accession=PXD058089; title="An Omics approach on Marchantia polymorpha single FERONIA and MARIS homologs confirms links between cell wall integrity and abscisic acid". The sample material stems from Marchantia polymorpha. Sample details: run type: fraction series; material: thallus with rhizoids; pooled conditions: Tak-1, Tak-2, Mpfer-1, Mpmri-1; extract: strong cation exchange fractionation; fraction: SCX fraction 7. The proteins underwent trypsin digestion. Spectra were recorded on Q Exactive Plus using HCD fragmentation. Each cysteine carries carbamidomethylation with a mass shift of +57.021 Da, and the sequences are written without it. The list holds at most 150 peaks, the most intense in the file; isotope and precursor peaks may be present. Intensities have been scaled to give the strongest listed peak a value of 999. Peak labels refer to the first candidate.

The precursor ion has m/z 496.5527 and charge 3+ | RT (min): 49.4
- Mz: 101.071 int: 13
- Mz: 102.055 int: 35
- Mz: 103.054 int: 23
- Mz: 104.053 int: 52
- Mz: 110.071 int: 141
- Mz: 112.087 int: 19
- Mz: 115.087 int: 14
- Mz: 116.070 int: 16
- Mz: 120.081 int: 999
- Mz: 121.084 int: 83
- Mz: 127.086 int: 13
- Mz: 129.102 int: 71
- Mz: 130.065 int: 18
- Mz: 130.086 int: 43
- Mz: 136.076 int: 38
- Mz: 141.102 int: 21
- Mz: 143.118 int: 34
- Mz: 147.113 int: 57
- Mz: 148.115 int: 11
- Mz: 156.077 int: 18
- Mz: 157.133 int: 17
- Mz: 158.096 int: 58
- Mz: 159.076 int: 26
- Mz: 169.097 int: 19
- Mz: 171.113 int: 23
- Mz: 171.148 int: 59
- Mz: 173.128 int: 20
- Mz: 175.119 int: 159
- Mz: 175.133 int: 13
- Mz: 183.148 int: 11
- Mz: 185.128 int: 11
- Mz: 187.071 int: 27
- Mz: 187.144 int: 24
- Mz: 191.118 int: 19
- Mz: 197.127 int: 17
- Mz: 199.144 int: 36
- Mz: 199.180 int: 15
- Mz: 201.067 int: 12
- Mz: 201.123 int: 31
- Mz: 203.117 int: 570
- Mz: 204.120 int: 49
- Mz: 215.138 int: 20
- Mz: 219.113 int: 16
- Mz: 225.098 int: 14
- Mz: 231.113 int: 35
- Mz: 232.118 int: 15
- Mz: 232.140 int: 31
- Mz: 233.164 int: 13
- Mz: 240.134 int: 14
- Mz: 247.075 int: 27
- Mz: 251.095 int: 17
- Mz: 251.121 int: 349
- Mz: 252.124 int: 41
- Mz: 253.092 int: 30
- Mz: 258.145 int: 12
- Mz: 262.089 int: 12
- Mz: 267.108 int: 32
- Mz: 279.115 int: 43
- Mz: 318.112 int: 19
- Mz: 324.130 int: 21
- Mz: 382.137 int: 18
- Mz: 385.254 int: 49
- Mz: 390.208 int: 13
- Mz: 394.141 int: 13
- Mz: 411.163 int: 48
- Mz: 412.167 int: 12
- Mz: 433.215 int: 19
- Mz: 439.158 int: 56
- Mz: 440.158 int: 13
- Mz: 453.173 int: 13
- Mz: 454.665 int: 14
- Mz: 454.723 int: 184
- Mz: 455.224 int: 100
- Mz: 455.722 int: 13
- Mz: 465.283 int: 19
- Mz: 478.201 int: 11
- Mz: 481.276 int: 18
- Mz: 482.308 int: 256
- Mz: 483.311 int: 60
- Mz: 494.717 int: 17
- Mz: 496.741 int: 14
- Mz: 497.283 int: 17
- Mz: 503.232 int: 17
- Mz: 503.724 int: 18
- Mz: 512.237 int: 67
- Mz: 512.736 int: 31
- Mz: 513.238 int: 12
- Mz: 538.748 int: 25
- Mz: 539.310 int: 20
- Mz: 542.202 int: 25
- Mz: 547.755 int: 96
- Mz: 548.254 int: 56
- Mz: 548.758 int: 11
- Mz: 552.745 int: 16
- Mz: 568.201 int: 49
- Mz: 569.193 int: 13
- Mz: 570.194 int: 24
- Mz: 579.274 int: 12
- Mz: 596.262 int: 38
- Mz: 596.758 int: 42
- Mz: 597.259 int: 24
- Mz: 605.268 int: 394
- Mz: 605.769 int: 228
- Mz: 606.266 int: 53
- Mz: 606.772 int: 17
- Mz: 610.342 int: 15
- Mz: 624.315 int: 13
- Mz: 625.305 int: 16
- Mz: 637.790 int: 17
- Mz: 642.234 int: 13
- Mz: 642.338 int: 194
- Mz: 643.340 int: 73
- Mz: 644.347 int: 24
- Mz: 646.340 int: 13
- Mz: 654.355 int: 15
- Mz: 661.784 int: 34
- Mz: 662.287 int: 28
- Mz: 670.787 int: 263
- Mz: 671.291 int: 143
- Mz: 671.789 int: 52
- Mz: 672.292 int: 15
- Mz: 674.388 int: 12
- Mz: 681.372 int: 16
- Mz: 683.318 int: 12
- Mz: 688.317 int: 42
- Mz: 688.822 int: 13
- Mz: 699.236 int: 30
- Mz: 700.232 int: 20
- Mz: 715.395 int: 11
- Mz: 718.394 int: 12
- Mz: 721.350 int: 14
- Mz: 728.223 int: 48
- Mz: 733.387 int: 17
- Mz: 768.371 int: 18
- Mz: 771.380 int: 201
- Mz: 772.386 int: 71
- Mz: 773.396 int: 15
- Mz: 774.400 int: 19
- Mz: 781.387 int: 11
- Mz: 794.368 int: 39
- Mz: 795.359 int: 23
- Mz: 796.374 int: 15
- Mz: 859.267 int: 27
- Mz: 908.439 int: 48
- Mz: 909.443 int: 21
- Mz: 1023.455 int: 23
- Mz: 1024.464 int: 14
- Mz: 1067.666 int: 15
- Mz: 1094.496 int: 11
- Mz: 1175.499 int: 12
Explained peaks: y1 (175.119); y3 (385.254); y4 (482.308); y5 (642.338); y6 (771.380); y7 (908.439); y7++ (454.723); y8++ (512.237); y9 (1094.496); y9++ (547.755); y10++ (605.268); y11++ (670.787); b2 (279.115); b3 (394.141); y4-NH3 (465.283); y5-NH3 (625.305); y8-H2O++ (503.232); y8-NH3++ (503.724); y9-H2O++ (538.748); y10-H2O++ (596.262); y10-NH3++ (596.758); y11-H2O++ (661.784); a2 (251.121); internal DA-CO (159.076); internal DA (187.071); internal DH-CO (225.098); internal MD (247.075); internal DH (253.092); internal HE (267.108); internal MDA (318.112); internal ADH (324.130); internal DHE (382.137); internal DADH (439.158); internal ADHE (453.173); imm. E (102.055); imm. M (104.053); imm. H (110.071); imm. R-NH3 (112.087); imm. F (120.081); imm. F iso1 (121.084); a2 iso1 (252.124); internal DADH iso1 (440.158); y7++ iso1 (455.224); y7++ iso2 (455.722); y4 iso1 (483.311); y8++ iso1 (512.736); y8++ iso2 (513.238); y9++ iso1 (548.254); y9++ iso2 (548.758); y10-NH3++ iso1 (597.259); y10++ iso1 (605.769); y10++ iso2 (606.266); y10++ iso3 (606.772); y5 iso1 (643.340); y5 iso2 (644.347); y11-H2O++ iso1 (662.287); y11++ iso1 (671.291); y11++ iso2 (671.789); y11++ iso3 (672.292); y6 iso1 (772.386); y6 iso2 (773.396); y7 iso1 (909.443)
Candidate: FMDADHECPPIR (prob. 0.99)
Molecular formula: C63H94N18O20S2; Calculated monoisotopic mass: 1486.6333 Da; Precursor error: +2.0 ppm; Matched intensity: 68%; Bond coverage: 10 of 11; Source protein: Protein-serine/threonine kinase (Mp_3g24810, A0AAF6B4G9); Position in protein: 263-274; Taxon: Marchantia polymorpha; Precursor neutral mass: 1486.636 Da